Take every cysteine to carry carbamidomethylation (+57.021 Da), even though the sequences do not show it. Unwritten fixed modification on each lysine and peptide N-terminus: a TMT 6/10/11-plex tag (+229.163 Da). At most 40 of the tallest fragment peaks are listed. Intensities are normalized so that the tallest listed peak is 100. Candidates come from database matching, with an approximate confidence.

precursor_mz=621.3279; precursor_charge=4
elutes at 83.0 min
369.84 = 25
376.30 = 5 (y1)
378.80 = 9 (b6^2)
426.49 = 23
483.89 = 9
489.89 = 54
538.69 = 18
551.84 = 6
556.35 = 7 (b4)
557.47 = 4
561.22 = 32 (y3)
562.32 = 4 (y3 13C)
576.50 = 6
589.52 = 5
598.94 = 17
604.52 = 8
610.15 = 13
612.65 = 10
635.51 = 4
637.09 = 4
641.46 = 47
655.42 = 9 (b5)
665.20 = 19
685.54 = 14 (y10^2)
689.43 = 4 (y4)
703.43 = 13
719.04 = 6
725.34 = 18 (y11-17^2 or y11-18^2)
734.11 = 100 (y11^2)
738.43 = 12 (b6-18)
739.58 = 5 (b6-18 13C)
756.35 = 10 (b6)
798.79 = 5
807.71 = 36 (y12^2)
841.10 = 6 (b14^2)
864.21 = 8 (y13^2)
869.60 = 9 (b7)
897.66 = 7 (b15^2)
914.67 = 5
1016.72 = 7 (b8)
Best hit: AAPSVTLFPPSSEELQANK and a calcium ion in place of two protons (+37.947 Da), position not fixed by the fragments
Certainty: 0.90
Runners-up: n/a

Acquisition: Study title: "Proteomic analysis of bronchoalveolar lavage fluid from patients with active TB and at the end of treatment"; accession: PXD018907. The sample material stems from Homo sapiens. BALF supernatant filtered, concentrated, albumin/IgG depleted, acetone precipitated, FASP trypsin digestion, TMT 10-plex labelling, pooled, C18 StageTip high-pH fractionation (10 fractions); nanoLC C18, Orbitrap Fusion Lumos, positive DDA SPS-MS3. Experimental condition: material: bronchoalveolar lavage fluid supernatant; mixed groups: active TB pretreatment and end of treatment in one TMT set; extract: albumin and IgG depleted, C18 StageTip fractionated peptides; fraction: fraction 6. Protein digestion was performed with trypsin. MS instrument: Orbitrap Fusion Lumos | fragmentation: CID. Fragments were measured at unit resolution, so match them within 0.5 m/z.